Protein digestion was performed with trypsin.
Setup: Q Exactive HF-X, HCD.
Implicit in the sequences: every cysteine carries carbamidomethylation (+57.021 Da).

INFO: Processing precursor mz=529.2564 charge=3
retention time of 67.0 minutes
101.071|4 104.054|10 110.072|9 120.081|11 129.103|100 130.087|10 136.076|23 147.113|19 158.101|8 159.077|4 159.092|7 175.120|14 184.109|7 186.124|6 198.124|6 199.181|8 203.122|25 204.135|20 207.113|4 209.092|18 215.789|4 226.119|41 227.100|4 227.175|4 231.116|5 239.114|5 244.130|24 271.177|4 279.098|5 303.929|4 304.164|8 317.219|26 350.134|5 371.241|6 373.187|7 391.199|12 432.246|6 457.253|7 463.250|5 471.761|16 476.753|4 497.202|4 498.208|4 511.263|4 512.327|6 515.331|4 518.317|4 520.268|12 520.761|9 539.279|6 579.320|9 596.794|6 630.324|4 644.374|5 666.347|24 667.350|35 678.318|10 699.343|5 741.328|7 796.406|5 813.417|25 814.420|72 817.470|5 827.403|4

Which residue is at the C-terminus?
The residue is arginine (R).

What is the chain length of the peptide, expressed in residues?
13 residues.

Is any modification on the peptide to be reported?
No modification to report.

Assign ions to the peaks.
104.054 is M immonium; 120.081 is F immonium; 136.076 is Y immonium; 175.120 is y1; 186.124 is y3++; 203.122 is a2; 231.116 is b2; 371.241 is y3; 539.279 is y9++; 596.794 is y10++; 817.470 is y7

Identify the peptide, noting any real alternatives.
#1 MVYDMENGKFPVR, probability 0.99
Probably mixed in: DKFSFDLGK (2+, m/z 528.77): 147.113 is y1; 204.135 is y2; 244.130 is b2; 317.219 is y3; 391.199 is b3; 432.246 is y4; 666.347 is y6; 813.417 is y7